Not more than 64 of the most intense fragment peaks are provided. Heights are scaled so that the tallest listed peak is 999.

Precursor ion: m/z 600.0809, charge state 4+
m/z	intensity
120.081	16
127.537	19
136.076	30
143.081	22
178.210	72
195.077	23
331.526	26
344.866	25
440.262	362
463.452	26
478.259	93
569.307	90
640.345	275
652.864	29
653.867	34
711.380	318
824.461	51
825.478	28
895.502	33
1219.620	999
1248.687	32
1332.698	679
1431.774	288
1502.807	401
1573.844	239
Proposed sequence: RALPHSNSLQDLVAALAAEPAPR
Probability correct: 90%
Mods: none
Formula: C104H173N33O32
Cleavages seen: 9 of 22
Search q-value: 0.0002
Neutral mass: 2396.294 Da
Identified fragments:
mz,ion
143.081,internal AA
440.262,y4
569.307,y5
640.345,y6
711.380,y7
824.461,y8
895.502,y9
1219.620,b11
1332.698,b12
1431.774,b13
1502.807,b14
1573.844,b15

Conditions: Species listed for the study: Spodoptera frugiperda and Trichoplusia ni. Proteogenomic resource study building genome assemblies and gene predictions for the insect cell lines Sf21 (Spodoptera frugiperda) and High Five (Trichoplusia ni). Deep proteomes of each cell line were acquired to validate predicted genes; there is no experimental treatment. The sample: strain: High Five; material: cells; extract: tryptic peptides, high pH reversed-phase prefractionated; method: MaxQuant Andromeda peak list, HCD FTMS. Digestion was done with trypsin. Processing: isotope clusters collapsed and converted to charge 1; other peaks left as measured.